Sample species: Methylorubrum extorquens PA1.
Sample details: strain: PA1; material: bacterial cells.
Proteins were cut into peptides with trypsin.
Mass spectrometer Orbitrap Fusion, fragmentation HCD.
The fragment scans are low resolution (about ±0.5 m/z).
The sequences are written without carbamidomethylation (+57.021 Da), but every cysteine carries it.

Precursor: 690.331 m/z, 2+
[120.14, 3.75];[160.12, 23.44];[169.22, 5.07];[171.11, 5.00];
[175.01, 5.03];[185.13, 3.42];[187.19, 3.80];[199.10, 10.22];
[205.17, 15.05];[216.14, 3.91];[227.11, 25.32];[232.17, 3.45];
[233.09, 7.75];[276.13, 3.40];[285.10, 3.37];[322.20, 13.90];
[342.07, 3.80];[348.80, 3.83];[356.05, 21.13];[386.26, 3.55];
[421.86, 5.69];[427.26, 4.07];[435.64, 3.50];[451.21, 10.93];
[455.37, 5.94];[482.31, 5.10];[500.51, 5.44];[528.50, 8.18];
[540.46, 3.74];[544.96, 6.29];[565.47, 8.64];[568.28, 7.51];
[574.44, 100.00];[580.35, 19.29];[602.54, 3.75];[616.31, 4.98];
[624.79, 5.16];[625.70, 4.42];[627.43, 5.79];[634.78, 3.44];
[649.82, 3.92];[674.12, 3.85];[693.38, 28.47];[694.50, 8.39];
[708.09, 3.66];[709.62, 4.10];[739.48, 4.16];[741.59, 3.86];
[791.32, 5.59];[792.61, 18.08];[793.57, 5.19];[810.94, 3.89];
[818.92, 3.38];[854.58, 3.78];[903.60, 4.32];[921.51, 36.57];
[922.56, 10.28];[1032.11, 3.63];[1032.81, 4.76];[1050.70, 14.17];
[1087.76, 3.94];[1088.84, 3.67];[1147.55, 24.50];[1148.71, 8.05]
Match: MTPEEVLEEFR - very strong, 99%
Mods: none | Formula: C60H94N14O21S | Calculated monoisotopic mass: 1378.6439 Da | Backbone bonds with an ion: 10 of 10 | From protein: Orotate phosphoribosyltransferase (pyrE, A9VYY9) | Location: 1-11 | Precursor neutral mass: 1378.647 Da | Order not fixed by the main ion series: none
Assignments:
* 120.14 = immonium F
* 175.01 = y1
* 205.17 = a2
* 233.09 = b2
* 322.20 = y2
* 451.21 = y3
* 565.47 = y9-H2O^2
* 574.44 = y9^2
* 580.35 = y4
* 624.79 = y10^2
* 693.38 = y5
* 694.50 = y5+i
* 792.61 = y6
* 793.57 = y6+i
* 921.51 = y7
* 922.56 = y7+i
* 1050.70 = y8
* 1147.55 = y9
* 1148.71 = y9+i